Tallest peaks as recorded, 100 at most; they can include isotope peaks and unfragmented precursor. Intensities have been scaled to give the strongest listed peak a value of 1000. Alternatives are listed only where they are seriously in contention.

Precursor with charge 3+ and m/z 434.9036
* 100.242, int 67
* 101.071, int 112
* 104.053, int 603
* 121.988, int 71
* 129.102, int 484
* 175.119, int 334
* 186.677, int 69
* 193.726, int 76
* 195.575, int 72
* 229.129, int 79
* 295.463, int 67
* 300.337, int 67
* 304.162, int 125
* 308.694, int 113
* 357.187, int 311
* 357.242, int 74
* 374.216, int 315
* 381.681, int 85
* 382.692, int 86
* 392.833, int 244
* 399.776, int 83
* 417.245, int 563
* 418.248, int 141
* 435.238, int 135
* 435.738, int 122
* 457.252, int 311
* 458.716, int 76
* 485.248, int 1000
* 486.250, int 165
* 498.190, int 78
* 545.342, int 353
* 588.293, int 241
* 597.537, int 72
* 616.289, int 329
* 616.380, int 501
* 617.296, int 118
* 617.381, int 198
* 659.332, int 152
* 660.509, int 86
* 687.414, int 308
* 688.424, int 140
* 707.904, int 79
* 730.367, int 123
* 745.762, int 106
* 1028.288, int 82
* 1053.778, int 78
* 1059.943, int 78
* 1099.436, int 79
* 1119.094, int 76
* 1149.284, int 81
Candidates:
- REAQMAAKLER, 99%
Modifications: none | Error: +1.2 ppm | Share of listed intensity explained: 63% | Cleavages seen: 8 of 10 | From protein: Stathmin (STMN1, P16949) | Protein's organism: Homo sapiens | Precursor neutral mass: 1301.689 Da | Order taken from the database: R1-A3
Fragment matches: 175.12 (y(1)); 304.16 (y(2)); 417.25 (y(3)); 545.34 (y(4)); 616.38 (y(5)); 308.69 (y(5)++); 687.41 (y(6)); 357.19 (b(3)); 485.25 (b(4)); 616.29 (b(5)); 457.25 (a(4)); 588.29 (a(5)); 101.07 (imm. Q); 104.05 (imm. M); 418.25 (y(3) iso1); 486.25 (b(4) iso1); 617.30 (b(5) iso1); 617.38 (y(5) iso1); 688.42 (y(6) iso1)

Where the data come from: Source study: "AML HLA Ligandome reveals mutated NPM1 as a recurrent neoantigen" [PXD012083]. Sampled organism(s): Homo sapiens. Recorded for this sample: material: peripheral blood mononuclear cells; clinical group: acute myeloid leukemia; extract: HLA-bound peptides (immunoprecipitation). These peptides were analyzed without prior protease digestion. Ion dissociation was performed by HCD.